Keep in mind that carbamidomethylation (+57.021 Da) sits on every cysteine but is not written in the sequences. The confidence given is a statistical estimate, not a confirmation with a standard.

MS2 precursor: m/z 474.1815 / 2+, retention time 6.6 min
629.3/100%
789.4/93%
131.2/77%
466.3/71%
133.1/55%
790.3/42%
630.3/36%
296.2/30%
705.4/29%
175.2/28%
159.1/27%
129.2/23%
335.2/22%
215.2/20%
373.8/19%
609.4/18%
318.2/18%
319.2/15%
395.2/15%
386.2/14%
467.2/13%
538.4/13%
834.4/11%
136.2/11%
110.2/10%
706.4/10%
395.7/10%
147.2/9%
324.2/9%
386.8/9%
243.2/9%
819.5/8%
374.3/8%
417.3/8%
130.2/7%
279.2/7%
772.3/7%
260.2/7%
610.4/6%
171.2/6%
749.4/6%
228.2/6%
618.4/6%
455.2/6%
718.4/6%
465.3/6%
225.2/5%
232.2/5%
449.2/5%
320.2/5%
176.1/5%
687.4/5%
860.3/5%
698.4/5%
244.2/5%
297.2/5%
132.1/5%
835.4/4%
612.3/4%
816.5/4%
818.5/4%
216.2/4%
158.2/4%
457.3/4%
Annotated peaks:
a2: 131.2
Imm-Y: 136.2
y1-NH3: 158.2
b2: 159.1
y1: 175.2
y2-NH3: 318.2
b3: 319.2
y2: 335.2
y5++: 395.2
y3-NH3: 449.2
y3: 466.3
y3 isotope: 467.2
y4-NH3: 612.3
y4: 629.3
y4 isotope: 630.3
y5-NH3: 772.3
y5: 789.4
y5 isotope: 790.3
y6: 860.3
Peptide matches: {"SACYMCR": "firm"}
Modifications: only the fixed ones; Elemental formula: C36H58N12O12S3; Theoretical neutral mass: 946.3459 Da; Bond coverage: 6 of 6; Measured neutral mass: 946.348 Da; Order not fixed by the main ion series: none

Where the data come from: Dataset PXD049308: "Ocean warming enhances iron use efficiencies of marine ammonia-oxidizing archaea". Taxonomy: Nitrosopumilus maritimus SCM1. Recorded for this sample: strain: SCM1; material: whole cells; medium: trace metal clean medium with 1 mM ammonia. The proteins underwent trypsin digestion. MS instrument: Orbitrap Fusion. Fragments were measured at unit resolution, so match them within 0.5 m/z.